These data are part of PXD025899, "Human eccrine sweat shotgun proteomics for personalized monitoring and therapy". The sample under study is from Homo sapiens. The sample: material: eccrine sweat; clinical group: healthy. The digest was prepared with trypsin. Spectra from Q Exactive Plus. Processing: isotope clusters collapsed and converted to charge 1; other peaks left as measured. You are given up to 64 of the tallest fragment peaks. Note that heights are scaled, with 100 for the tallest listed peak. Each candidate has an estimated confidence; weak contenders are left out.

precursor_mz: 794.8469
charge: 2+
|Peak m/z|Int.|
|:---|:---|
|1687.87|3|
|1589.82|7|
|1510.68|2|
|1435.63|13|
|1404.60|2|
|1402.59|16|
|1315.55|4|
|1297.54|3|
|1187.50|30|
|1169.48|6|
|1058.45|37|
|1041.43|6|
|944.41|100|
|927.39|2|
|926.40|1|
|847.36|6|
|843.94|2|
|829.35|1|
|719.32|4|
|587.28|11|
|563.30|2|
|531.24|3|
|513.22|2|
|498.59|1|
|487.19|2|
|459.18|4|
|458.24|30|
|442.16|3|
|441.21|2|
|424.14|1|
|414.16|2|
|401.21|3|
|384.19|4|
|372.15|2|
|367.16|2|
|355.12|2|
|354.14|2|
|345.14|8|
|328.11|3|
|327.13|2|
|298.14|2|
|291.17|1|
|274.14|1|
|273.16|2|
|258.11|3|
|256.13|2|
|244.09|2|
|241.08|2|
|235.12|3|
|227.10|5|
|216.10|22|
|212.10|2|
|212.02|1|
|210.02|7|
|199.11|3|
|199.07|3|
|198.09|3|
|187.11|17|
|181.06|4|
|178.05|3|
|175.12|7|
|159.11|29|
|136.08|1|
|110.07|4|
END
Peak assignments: a2 (159.11), y1 (175.12), b2 (187.11), int. SQ-H2O (198.09), int. PE-CO (199.11), int. NP (212.10), int. SQ (216.10), int. PE (227.10), int. EN (244.09), b3-H2O (256.13), int. QE (258.11), b3 (274.14), int. SQE-H2O (327.13), int. SQE (345.14), int. QEN-H2O (354.14), int. QEN (372.15), b4-H2O (384.19), y3 (401.21), y4-NH3 (441.21), y4 (458.24), int. SQEN (459.18), int. PEME (487.19), b5 (531.24), y5 (587.28), y7-H2O (829.35), y7 (847.36), y8-H2O (926.40), y8-NH3 (927.39), y8 (944.41), y9-NH3 (1041.43), y9 (1058.45), y10-H2O (1169.48), y10 (1187.50), y11-H2O (1297.54), y11 (1315.55), y12 (1402.59)
Ranking:
1. SVSQENPEMEGPER (prob. 0.99)
Chemical formula: C63H101N19O27S; Mass error: -2.7 ppm; Source protein: Golgi membrane protein 1 (GOLM1, Q8NBJ4); Location: 307-320; Order not shown by the fragments: S1-V2, E8-M9, P12-E13